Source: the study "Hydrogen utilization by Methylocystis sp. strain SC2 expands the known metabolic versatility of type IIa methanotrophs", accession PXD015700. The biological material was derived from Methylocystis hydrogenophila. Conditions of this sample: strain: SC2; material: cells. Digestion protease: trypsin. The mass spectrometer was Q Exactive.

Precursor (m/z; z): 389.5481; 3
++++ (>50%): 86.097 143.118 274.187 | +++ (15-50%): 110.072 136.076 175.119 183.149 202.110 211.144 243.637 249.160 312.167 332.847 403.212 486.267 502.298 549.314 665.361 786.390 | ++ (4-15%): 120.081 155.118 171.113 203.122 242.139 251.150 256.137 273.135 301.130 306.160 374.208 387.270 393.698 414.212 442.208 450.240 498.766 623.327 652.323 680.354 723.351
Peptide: GLPLYHPDVR, 0.99
Chemical formula: C54H83N15O14 | Theoretical neutral mass: 1165.6244 Da | Precursor error: -1.6 ppm | Order taken from the database: G1-L2, P7-D8
Fragment annotation:
ion	m/z
y(1)	175.119
y(2)	274.187
y(4)	486.267
y(4)++	243.637
y(5)	623.327
y(5)++	312.167
y(6)	786.390
y(6)++	393.698
y(7)++	450.240
y(8)++	498.766
y(8)+++	332.847
b(2)	171.113
a(2)	143.118
int(LP-CO)	183.149
int(LP)	211.144
int(YH-CO)	273.135
int(YH)	301.130
int(PLY)	374.208
int(LYH)	414.212
imm. L/I	86.097
imm. H	110.072
imm. Y	136.076